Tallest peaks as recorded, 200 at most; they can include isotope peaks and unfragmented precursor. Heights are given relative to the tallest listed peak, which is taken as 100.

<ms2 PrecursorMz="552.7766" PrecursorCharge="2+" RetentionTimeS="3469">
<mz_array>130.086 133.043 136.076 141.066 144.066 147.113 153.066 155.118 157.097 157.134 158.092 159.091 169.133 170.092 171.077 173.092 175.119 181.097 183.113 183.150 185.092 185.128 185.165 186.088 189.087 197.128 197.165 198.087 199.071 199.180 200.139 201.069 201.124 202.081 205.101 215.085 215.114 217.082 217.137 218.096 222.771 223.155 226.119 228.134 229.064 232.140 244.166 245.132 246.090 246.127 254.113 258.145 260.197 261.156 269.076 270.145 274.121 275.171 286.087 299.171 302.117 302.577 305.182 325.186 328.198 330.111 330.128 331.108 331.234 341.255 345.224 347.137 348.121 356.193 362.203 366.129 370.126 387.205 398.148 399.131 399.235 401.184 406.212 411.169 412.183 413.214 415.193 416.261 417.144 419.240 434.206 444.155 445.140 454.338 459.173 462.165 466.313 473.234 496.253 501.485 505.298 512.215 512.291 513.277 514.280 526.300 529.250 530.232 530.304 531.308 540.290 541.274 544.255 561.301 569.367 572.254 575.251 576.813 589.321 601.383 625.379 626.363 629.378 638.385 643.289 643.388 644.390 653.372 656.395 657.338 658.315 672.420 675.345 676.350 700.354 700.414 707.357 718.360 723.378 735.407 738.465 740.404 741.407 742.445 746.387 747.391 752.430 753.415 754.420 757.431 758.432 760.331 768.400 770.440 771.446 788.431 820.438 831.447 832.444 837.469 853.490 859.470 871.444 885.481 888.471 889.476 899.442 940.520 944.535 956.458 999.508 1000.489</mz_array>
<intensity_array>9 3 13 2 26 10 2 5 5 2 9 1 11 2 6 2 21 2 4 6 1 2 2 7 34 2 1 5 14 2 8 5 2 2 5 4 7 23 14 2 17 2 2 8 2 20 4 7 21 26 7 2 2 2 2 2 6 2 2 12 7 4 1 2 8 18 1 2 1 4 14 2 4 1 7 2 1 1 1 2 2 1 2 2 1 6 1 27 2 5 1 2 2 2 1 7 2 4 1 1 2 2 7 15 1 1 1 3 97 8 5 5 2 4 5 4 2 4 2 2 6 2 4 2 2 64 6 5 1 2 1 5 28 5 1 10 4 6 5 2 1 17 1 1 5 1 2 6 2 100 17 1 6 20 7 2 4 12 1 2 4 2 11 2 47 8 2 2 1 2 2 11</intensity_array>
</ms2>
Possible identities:
* DTMNINALGR (firm, 99%)
PTMs: none
Elemental formula: C44H77N15O16S
Calculated monoisotopic mass: 1103.5393 Da
Share of listed intensity explained: 55%
Bond coverage: 8 of 9
Protein match: Lipoxygenase (KK1_007007, A0A151U4T4)
Residues: 557-566
Neutral mass: 1103.539 Da
Order not fixed by the main ion series: D1-T2
Fragment matches: y1 (175.119) | y2 (232.140) | y3 (345.224) | y4 (416.261) | y5 (530.304) | y6 (643.388) | y7 (757.431) | y8 (888.471) | b2 (217.082) | b3 (348.121) | b4 (462.165) | b5 (575.251) | b7 (760.331) | y1-NH3 (158.092) | y2-NH3 (215.114) | y3-NH3 (328.198) | y4-NH3 (399.235) | y5-NH3 (513.277) | y6-NH3 (626.363) | y7-NH3 (740.404) | y8-NH3 (871.444) | b2-H2O (199.071) | b3-H2O (330.111) | b4-H2O (444.155) | b4-NH3 (445.140) | a2 (189.087) | internal-AL-CO (157.134) | internal-AL (185.128) | internal-NA (186.088) | internal-NI-CO (200.139) | internal-MN-CO (218.096) | internal-NI (228.134) | internal-MN (246.090) | internal-INA (299.171) | internal-TMN (347.137) | internal-NALG (356.193) | internal-NINA (413.214) | y5-NH3 iso1 (514.280) | y5 iso1 (531.308) | y6 iso1 (644.390) | y7-NH3 iso1 (741.407) | y7 iso1 (758.432) | y8 iso1 (889.476)

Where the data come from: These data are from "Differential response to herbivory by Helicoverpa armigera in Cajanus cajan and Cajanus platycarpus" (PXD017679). Sampled organism(s): Cajanus cajan. Conditions of this sample: material: leaf. Digested with trypsin. Instrument for these spectra: Q Exactive HF.